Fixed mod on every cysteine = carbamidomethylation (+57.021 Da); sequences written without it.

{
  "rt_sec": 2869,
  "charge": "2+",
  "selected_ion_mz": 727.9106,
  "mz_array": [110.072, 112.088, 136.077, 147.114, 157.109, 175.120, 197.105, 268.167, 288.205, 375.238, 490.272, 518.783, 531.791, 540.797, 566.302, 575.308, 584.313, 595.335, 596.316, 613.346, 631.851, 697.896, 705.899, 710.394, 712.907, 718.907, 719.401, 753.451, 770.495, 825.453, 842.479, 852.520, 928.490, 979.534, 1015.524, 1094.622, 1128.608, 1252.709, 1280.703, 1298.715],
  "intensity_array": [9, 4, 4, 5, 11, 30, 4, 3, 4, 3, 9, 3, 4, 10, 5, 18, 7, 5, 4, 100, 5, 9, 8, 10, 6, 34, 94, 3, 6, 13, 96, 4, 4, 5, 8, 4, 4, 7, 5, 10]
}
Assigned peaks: y1 = 175.120; y2 = 288.205; y3 = 375.238; y5 = 613.346; y8 = 928.490; y9 = 1015.524; y10 = 1128.608; y12 = 1298.715; b8 = 842.479; b9 = 979.534; b9++ = 490.272; b10++ = 540.797; b11++ = 584.313; b12 = 1280.703; y1-H2O = 157.109; y5-H2O = 595.335; y5-NH3 = 596.316; b2-NH3 = 197.105; b8-NH3 = 825.453; b10-H2O++ = 531.791; b11-H2O++ = 575.308; b12-H2O++ = 631.851; a12 = 1252.709; p-H2O++ = 718.907; p-NH3++ = 719.401; imm. H = 110.072; imm. R-NH3 = 112.088
Best candidate: RGLLSSLDHTSIR (high, 99%)
Modified residues: none | Molecular formula: C61H107N21O20 | Theoretical neutral mass: 1453.8001 Da | Mass error: +4.5 ppm | Matched intensity: 88% | Bonds covered: 9 of 12 | Protein match: Cytochrome c1, heme protein, mitochondrial (CYC1, P08574) | Taxon: Homo sapiens | Measured neutral mass: 1453.807 Da | Residues the ladder does not order: G2-L3, S6-D8

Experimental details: Source species: Homo sapiens. Sample conditions: clinical group: histologically normal; time: adult; material: heart; extract: basic reversed-phase peptide fractionation; method: basic reversed-phase fractionation, LTQ Orbitrap Velos; fraction: 20. Note that fragmentation was by HCD.